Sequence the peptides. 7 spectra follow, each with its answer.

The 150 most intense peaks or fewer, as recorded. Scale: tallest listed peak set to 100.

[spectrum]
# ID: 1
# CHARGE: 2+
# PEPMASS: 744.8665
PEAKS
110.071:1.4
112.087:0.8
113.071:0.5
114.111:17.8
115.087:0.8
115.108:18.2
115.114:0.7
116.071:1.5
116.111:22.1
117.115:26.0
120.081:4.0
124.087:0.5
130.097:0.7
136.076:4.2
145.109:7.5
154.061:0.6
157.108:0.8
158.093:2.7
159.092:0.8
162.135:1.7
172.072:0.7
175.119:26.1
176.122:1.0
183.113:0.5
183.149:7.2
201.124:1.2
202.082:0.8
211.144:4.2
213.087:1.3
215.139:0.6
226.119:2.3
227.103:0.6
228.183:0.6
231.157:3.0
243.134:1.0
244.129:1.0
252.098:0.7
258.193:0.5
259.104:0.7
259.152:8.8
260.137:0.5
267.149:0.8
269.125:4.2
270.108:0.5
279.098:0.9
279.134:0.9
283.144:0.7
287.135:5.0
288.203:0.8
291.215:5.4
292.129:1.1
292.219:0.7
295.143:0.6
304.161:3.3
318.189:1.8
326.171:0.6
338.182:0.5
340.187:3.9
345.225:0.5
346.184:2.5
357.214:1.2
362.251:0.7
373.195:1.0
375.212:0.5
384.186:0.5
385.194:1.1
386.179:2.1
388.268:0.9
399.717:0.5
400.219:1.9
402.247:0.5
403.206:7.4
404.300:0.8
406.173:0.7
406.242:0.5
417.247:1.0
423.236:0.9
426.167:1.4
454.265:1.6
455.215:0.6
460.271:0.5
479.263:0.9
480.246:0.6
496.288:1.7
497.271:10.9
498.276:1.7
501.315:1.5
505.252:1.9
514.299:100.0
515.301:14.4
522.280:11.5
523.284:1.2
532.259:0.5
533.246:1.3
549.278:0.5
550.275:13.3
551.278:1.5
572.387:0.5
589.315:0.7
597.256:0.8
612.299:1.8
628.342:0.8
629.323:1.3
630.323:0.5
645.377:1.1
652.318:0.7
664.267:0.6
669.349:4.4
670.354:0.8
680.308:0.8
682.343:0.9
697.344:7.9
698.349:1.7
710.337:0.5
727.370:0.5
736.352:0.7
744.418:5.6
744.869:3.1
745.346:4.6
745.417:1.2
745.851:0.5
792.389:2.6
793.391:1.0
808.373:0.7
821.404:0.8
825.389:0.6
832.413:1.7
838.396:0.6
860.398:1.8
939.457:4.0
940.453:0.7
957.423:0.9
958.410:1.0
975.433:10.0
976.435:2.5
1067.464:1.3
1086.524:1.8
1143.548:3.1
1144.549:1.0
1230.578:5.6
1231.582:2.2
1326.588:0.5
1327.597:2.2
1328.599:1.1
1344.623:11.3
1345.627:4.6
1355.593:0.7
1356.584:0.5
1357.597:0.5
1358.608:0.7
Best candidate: (+144.10)-NSGFFYDPIER, confident, 99%
Mods: an iTRAQ 4-plex tag on the N-terminus
Mass error: +1.2 ppm
Fragment assignments:
175.119: y1+
304.161: y2+
417.247: y3+
514.299: y4+
629.323: y5+
792.389: y6+
939.457: y7+
1086.524: y8+
1143.548: y9+
1230.578: y10+
259.152: b1+
346.184: b2+
403.206: b3+
550.275: b4+
697.344: b5+
860.398: b6+
975.433: b7+
157.108: y1-H2O+
158.093: y1-NH3+
287.135: y2-NH3+
400.219: y3-NH3+
496.288: y4-H2O+
497.271: y4-NH3+
612.299: y5-NH3+
385.194: b3-H2O+
386.179: b3-NH3+
532.259: b4-H2O+
533.246: b4-NH3+
957.423: b7-H2O+
958.410: b7-NH3+
231.157: a1+
318.189: a2+
375.212: a3+
522.280: a4+
669.349: a5+
832.413: a6+
736.352: precursor-NH3++
744.869: precursor++
183.149: internal PI-CO
211.144: internal PI
213.087: internal DP
215.139: internal IE-CO
243.134: internal IE
267.149: internal FF-CO
279.098: internal YD
292.129: internal SGF
295.143: internal FF
326.171: internal DPI
340.187: internal PIE
426.167: internal FYD
455.215: internal DPIE
112.087: imm. R-NH3
120.081: imm. F
136.076: imm. Y
145.109: cleaved tag
114.111: reporter ion
115.108: reporter ion
115.114: reporter ion
116.111: reporter ion
117.115: reporter ion
176.122: y1+ 13C
498.276: y4-NH3+ 13C
515.301: y4+ 13C
523.284: a4+ 13C
551.278: b4+ 13C
630.323: y5+ 13C
670.354: a5+ 13C
698.349: b5+ 13C
793.391: y6+ 13C
940.453: y7+ 13C
976.435: b7+ 13C
1144.549: y9+ 13C
1231.582: y10+ 13C

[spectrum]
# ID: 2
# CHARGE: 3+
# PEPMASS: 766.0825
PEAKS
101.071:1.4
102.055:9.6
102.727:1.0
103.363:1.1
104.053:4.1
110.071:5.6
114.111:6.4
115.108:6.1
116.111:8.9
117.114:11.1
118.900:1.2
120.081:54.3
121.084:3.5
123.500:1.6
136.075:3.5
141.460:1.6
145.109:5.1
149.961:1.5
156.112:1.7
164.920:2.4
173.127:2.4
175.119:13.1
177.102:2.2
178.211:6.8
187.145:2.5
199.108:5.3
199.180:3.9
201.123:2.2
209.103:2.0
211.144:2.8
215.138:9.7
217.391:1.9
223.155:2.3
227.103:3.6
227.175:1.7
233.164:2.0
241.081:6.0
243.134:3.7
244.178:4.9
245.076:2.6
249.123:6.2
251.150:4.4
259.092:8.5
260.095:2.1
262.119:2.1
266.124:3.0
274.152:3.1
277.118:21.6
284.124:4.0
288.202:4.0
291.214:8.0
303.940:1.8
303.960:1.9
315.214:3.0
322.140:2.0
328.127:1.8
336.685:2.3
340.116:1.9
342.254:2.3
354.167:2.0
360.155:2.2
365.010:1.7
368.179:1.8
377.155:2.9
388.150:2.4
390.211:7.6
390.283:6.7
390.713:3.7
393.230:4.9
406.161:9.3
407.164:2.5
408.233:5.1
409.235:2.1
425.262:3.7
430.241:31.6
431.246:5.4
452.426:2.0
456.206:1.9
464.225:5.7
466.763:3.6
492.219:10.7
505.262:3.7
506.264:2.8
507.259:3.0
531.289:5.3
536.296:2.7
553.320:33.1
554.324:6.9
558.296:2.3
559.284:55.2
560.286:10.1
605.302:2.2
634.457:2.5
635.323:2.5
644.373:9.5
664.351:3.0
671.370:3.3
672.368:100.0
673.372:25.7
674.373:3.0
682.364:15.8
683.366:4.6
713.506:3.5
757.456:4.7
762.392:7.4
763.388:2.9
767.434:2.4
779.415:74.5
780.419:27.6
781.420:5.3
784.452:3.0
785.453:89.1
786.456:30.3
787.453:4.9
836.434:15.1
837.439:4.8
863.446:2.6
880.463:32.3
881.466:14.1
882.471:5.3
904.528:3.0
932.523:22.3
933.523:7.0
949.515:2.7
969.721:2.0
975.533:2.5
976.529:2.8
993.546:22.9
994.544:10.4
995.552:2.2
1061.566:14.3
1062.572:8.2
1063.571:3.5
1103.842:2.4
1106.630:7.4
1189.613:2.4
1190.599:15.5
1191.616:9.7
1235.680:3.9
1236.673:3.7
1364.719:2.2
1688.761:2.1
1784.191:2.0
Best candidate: (+144.10)-VADELLFEELLTPEGAHIR, confident, 99%
Mods: an iTRAQ 4-plex tag on the N-terminus
Mass error: +1.1 ppm
Fragment assignments:
175.119: y1+
288.202: y2+
425.262: y3+
553.320: y5+
682.364: y6+
779.415: y7+
390.211: y7++
880.463: y8+
993.546: y9+
1106.630: y10+
1235.680: y11+
1364.719: y12+
244.178: b1+
315.214: b2+
430.241: b3+
559.284: b4+
672.368: b5+
785.453: b6+
932.523: b7+
1061.566: b8+
1190.599: b9+
408.233: y3-NH3+
536.296: y5-NH3+
664.351: y6-H2O+
762.392: y7-NH3+
975.533: y9-H2O+
976.529: y9-NH3+
531.289: a4+
644.373: a5+
757.456: a6+
904.528: a7+
187.145: internal LT-CO
199.108: internal TP
199.180: internal LL-CO
209.103: internal AH
215.138: internal LT
223.155: internal HI-CO
227.103: internal PE
227.175: internal LL
241.081: internal EE-H2O
243.134: internal EL
245.076: internal DE
249.123: internal FE-CO
251.150: internal HI
259.092: internal EE
266.124: internal GAH
277.118: internal FE
284.124: internal PEG
388.150: internal FEE-H2O
406.161: internal FEE
492.219: internal PEGAH
605.302: internal PEGAHI
102.055: imm. E
110.071: imm. H
120.081: imm. F
145.109: cleaved tag
114.111: reporter ion
115.108: reporter ion
116.111: reporter ion
117.114: reporter ion
121.084: imm. F 13C
260.095: internal EE 13C
390.713: y7++ 13C
407.164: internal FEE 13C
409.235: y3-NH3+ 13C
431.246: b3+ 13C
554.324: y5+ 13C
560.286: b4+ 13C
673.372: b5+ 13C
674.373: b5+ 13C2
683.366: y6+ 13C
780.419: y7+ 13C
781.420: y7+ 13C2
786.456: b6+ 13C
787.453: b6+ 13C2
881.466: y8+ 13C
882.471: y8+ 13C2
933.523: b7+ 13C
994.544: y9+ 13C
995.552: y9+ 13C2
1062.572: b8+ 13C
1063.571: b8+ 13C2
1236.673: y11+ 13C

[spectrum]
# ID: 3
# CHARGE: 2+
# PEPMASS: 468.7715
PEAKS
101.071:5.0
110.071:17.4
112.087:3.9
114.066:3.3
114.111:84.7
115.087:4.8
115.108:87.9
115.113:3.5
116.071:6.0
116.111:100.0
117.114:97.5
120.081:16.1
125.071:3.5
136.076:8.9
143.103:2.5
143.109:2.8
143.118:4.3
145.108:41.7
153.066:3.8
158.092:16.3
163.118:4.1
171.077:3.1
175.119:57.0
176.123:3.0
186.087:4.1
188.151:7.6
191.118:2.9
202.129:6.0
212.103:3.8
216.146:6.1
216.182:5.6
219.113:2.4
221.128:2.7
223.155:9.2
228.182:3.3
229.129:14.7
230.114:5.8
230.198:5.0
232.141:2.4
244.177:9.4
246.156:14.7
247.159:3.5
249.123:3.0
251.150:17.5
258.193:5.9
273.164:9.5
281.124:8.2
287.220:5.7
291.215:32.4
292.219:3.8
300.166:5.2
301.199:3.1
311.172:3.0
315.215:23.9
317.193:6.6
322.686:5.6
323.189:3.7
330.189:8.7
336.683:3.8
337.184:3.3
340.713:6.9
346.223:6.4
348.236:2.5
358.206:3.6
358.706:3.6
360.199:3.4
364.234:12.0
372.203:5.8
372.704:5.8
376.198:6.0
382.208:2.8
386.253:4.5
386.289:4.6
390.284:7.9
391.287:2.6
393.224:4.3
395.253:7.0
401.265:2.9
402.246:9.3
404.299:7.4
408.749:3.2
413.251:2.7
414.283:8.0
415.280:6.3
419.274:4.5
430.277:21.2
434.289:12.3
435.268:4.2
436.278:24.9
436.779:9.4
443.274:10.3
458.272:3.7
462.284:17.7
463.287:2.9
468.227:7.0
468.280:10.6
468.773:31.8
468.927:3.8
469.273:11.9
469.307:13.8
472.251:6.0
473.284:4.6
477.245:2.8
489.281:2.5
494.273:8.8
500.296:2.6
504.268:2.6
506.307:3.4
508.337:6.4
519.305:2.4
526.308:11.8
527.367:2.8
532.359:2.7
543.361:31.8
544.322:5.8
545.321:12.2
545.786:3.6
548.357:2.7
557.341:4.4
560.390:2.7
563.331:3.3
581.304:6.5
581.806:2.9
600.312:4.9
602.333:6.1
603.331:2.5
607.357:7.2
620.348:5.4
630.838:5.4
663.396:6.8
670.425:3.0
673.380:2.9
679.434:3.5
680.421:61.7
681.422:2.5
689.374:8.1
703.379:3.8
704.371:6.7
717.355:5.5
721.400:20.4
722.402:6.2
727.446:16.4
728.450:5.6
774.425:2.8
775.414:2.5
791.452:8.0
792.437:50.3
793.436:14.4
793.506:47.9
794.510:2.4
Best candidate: (+144.10)-ANLTFAR, confident, 99%
Mods: an iTRAQ 4-plex tag on the N-terminus
Mass error: -2.8 ppm
Fragment assignments:
175.119: y1+
246.156: y2+
393.224: y3+
494.273: y4+
607.357: y5+
721.400: y6+
216.146: b1+
330.189: b2+
443.274: b3+
544.322: b4+
158.092: y1-NH3+
229.129: y2-NH3+
376.198: y3-NH3+
477.245: y4-NH3+
704.371: y6-NH3+
526.308: b4-H2O+
673.380: b5-H2O+
188.151: a1+
415.280: a3+
468.773: precursor++
112.087: imm. R-NH3
120.081: imm. F
145.108: cleaved tag
114.111: reporter ion
115.108: reporter ion
115.113: reporter ion
116.111: reporter ion
117.114: reporter ion
176.123: y1+ 13C
247.159: y2+ 13C
469.273: precursor++ 13C
722.402: y6+ 13C

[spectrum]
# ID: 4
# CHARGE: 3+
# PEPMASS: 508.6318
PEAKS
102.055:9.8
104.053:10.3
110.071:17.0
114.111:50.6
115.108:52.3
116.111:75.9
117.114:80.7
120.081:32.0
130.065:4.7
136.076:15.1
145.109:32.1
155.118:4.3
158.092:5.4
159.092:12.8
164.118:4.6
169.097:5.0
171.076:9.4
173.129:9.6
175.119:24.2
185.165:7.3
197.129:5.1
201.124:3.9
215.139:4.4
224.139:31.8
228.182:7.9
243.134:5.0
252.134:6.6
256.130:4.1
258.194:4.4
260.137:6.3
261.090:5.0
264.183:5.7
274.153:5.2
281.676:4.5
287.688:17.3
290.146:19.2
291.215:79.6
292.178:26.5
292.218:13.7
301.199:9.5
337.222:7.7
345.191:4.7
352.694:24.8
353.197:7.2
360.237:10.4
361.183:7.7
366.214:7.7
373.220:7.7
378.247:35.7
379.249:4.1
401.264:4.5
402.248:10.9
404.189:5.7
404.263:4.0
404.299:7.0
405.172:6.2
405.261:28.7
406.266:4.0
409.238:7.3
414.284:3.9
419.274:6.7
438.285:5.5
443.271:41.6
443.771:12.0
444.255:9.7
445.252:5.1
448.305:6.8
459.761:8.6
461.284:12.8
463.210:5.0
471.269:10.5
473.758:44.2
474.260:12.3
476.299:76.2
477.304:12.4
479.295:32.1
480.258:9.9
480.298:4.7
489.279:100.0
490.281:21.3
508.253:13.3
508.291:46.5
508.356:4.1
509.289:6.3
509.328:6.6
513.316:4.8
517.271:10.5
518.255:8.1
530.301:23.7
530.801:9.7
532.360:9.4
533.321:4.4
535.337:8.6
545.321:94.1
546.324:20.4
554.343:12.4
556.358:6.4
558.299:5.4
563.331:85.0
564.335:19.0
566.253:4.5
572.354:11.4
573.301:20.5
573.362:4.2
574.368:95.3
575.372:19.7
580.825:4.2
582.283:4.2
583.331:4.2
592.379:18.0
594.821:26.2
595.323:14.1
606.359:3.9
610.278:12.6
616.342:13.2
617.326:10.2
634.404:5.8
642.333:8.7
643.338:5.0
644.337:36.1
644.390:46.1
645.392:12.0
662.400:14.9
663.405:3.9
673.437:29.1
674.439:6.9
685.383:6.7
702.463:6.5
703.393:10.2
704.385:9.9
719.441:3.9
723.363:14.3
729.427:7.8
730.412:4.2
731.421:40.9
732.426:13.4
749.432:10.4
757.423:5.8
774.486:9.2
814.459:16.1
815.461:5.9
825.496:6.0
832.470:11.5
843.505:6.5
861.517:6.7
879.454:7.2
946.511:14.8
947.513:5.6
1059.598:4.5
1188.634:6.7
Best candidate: (+144.10)-GC(+57.02)TFLVGLIQK(+144.10), fairly confident, 90%
Mods: an iTRAQ 4-plex tag on the N-terminus, carbamidomethylation on C2 and an iTRAQ 4-plex tag on K11
Mass error: -3.2 ppm
Fragment assignments:
291.215: y1+
419.274: y2+
532.360: y3+
702.463: y5+
463.210: b3+
610.278: b4+
723.363: b5+
879.454: b7+
401.264: y2-H2O+
402.248: y2-NH3+
582.283: a4+
120.081: imm. F
145.109: cleaved tag
114.111: reporter ion
115.108: reporter ion
116.111: reporter ion
117.114: reporter ion
292.218: y1+ 13C

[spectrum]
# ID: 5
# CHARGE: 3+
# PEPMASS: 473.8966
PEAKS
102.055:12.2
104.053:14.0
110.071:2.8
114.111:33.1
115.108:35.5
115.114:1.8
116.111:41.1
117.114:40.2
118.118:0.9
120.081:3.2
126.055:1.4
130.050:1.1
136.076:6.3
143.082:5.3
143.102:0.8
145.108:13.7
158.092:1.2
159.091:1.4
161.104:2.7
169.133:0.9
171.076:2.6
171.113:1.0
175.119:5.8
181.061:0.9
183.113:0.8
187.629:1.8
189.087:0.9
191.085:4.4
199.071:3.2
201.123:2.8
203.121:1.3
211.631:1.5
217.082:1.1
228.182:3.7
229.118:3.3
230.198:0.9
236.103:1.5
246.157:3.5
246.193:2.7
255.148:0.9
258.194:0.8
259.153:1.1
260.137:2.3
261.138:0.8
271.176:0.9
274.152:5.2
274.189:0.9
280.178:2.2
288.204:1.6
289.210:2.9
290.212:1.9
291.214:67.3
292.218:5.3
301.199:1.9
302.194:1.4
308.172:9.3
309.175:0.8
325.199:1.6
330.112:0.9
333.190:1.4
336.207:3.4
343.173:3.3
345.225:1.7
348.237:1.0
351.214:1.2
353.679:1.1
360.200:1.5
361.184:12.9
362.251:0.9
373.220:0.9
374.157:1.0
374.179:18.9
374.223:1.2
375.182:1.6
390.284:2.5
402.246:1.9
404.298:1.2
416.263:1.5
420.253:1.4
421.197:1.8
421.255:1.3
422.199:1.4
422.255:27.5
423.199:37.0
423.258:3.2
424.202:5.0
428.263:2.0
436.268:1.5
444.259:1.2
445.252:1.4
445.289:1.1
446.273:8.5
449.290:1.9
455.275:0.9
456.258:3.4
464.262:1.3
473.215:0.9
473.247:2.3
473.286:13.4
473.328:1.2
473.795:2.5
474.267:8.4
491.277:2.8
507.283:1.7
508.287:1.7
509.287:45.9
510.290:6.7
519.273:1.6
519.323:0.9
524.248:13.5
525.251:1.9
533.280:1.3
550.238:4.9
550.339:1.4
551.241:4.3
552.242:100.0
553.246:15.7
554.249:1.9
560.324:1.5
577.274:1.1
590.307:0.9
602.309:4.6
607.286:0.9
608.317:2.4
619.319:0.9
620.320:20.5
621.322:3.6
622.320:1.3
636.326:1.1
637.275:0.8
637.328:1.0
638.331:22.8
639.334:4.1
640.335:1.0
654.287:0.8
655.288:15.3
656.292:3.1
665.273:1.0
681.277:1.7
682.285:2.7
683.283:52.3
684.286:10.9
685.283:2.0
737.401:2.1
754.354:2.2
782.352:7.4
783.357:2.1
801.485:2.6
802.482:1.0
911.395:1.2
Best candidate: (+144.10)-YDEMVESMK(+144.10), confident, 99%
Mods: an iTRAQ 4-plex tag on the N-terminus and an iTRAQ 4-plex tag on K9
Mass error: +1.0 ppm
Fragment assignments:
291.214: y1+
422.255: y2+
211.631: y2++
509.287: y3+
255.148: y3++
638.331: y4+
737.401: y5+
308.172: b1+
423.199: b2+
552.242: b3+
683.283: b4+
782.352: b5+
911.395: b6+
274.189: y1-NH3+
203.121: y2-NH3++
491.277: y3-H2O+
620.320: y4-H2O+
360.200: y5-H2O++
665.273: b4-H2O+
280.178: a1+
524.248: a3+
655.288: a4+
754.354: a5+
189.087: internal ES-CO
199.071: internal ES-H2O
201.123: internal VE-CO
217.082: internal ES
229.118: internal VE
102.055: imm. E
104.053: imm. M
136.076: imm. Y
145.108: cleaved tag
114.111: reporter ion
115.108: reporter ion
115.114: reporter ion
116.111: reporter ion
117.114: reporter ion
118.118: reporter ion 13C
292.218: y1+ 13C
309.175: b1+ 13C
423.258: y2+ 13C
424.202: b2+ 13C
510.290: y3+ 13C
525.251: a3+ 13C
553.246: b3+ 13C
554.249: b3+ 13C2
621.322: y4-H2O+ 13C
622.320: y4-H2O+ 13C2
639.334: y4+ 13C
640.335: y4+ 13C2
656.292: a4+ 13C
684.286: b4+ 13C
685.283: b4+ 13C2
783.357: b5+ 13C

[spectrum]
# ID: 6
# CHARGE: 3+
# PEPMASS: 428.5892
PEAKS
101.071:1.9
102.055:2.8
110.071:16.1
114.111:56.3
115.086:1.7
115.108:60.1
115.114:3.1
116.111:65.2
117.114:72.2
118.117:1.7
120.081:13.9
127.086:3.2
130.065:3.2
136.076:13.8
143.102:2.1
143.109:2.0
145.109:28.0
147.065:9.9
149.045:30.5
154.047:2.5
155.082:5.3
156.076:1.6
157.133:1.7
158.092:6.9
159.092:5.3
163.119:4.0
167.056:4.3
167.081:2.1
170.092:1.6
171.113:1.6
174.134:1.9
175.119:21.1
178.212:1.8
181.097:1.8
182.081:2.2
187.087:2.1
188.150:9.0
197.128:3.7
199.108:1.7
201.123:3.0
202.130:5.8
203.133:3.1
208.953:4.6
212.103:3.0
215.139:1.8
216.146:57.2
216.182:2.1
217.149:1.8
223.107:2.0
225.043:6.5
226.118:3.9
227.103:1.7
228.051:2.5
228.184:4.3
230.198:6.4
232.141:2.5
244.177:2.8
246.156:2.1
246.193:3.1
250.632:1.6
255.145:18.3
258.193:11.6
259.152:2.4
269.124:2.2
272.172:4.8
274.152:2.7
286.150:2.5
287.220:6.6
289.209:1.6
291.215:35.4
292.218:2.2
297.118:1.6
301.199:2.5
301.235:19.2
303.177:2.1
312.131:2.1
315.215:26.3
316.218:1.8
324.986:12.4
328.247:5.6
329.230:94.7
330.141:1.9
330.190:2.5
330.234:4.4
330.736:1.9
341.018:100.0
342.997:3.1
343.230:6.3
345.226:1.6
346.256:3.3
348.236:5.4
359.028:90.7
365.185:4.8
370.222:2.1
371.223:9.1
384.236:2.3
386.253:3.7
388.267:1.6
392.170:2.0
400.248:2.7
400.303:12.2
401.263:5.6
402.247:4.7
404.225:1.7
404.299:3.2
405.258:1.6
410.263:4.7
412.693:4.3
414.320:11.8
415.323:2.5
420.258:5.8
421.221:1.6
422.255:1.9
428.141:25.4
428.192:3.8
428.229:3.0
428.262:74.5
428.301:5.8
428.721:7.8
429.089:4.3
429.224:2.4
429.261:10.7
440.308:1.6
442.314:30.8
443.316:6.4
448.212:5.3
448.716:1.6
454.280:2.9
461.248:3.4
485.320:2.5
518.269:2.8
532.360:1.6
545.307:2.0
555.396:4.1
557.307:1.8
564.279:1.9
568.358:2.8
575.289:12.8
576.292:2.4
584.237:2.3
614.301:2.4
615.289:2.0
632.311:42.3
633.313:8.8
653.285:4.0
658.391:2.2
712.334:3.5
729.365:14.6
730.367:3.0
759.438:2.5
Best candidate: (+144.10)-LAIIPGGGGTQR, confident, 99%
Mods: an iTRAQ 4-plex tag on the N-terminus
Mass error: -1.7 ppm
Fragment assignments:
175.119: y1+
303.177: y2+
404.225: y3+
461.248: y4+
518.269: y5+
575.289: y6+
632.311: y7+
729.365: y8+
365.185: y8++
258.193: b1+
329.230: b2+
442.314: b3+
555.396: b4+
158.092: y1-NH3+
286.150: y2-NH3+
250.632: y5-H2O++
614.301: y7-H2O+
615.289: y7-NH3+
712.334: y8-NH3+
230.198: a1+
301.235: a2+
414.320: a3+
212.103: internal PGG
269.124: internal PGGG
101.071: imm. Q
145.109: cleaved tag
114.111: reporter ion
115.108: reporter ion
115.114: reporter ion
116.111: reporter ion
117.114: reporter ion
118.117: reporter ion 13C
330.234: b2+ 13C
415.323: a3+ 13C
443.316: b3+ 13C
576.292: y6+ 13C
633.313: y7+ 13C
730.367: y8+ 13C

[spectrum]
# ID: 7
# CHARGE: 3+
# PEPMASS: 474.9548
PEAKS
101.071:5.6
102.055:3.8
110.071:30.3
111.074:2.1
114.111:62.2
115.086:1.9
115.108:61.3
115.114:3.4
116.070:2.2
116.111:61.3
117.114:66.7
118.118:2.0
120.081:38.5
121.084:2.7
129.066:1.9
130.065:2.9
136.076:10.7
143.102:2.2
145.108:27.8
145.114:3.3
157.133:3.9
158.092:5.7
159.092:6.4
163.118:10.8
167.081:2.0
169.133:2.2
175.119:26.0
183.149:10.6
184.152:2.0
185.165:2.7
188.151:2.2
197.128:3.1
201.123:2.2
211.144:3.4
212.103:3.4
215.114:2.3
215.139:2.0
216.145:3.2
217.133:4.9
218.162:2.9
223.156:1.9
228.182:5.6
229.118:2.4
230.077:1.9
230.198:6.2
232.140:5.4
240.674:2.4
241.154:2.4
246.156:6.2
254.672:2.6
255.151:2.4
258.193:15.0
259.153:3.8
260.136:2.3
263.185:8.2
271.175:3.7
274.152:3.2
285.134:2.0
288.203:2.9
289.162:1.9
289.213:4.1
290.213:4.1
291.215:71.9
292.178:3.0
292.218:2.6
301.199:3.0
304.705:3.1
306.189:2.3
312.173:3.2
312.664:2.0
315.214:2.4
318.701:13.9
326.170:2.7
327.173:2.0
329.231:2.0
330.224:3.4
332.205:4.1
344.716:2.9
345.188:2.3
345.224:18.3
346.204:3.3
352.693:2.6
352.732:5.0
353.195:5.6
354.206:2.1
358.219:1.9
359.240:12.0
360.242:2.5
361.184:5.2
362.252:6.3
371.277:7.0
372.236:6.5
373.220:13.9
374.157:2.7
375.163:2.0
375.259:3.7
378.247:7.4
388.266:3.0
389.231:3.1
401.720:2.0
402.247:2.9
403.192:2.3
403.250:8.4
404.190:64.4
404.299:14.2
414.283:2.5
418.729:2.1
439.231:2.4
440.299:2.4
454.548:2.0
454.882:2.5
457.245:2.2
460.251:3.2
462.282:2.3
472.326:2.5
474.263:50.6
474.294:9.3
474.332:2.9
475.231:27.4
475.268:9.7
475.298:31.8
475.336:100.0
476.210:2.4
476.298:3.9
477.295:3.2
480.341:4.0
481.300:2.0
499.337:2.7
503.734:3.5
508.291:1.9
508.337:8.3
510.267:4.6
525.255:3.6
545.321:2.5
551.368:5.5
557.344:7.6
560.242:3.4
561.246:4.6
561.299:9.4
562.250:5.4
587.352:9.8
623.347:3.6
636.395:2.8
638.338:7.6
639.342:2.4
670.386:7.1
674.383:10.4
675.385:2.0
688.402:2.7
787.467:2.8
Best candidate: (+144.10)-LIHQLLTDIGR, confident, 99%
Mods: an iTRAQ 4-plex tag on the N-terminus
Mass error: -3.6 ppm
Fragment assignments:
175.119: y1+
232.140: y2+
345.224: y3+
460.251: y4+
561.299: y5+
674.383: y6+
787.467: y7+
389.231: y10+++
258.193: b1+
371.277: b2+
508.337: b3+
254.672: b3++
636.395: b4+
318.701: b4++
158.092: y1-NH3+
215.114: y2-NH3+
230.198: a1+
480.341: a3+
101.071: imm. Q
110.071: imm. H
145.108: cleaved tag
114.111: reporter ion
115.108: reporter ion
115.114: reporter ion
116.111: reporter ion
117.114: reporter ion
111.074: imm. H 13C
118.118: reporter ion 13C
675.385: y6+ 13C

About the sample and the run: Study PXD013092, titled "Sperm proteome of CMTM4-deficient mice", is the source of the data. Sample organism: Mus musculus. Recorded for this sample: material: sperm; itraq mix: Cmtm4 knockout and wild type. Digested with trypsin. Note that the instrument was Q Exactive.